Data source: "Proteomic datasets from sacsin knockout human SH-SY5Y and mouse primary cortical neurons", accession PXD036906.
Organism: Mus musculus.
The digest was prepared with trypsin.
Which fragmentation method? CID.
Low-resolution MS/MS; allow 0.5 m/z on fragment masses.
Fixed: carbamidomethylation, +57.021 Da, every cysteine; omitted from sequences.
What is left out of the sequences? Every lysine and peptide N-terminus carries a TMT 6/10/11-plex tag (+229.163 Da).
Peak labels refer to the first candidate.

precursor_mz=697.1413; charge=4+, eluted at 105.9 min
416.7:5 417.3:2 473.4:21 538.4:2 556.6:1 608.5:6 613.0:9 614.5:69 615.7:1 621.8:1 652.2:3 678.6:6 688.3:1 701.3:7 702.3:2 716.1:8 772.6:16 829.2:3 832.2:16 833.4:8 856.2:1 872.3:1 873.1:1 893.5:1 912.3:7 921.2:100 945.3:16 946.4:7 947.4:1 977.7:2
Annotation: 473.4 -> b6++, 614.5 -> y17+++, 652.2 -> y18+++, 701.3 -> b4, 702.3 -> b4 isotope, 716.1 -> y13++, 772.6 -> y14++ or y21+++, 832.2 -> b5 or y7, 921.2 -> y17++, 945.3 -> b6, 946.4 -> b6 isotope
Candidates:
* QLTEMLPSILNQLGADSLTSLRR 90%
Modified residues: only the fixed ones | Elemental formula: C117[13C]4H210N33[15N]O38S | Theoretical neutral mass: 2784.5371 Da | Share of listed intensity explained: 82% | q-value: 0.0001 | Taxon: Mus musculus | Order not fixed by the main ion series: Q1-E4, P7-L10, N11-R23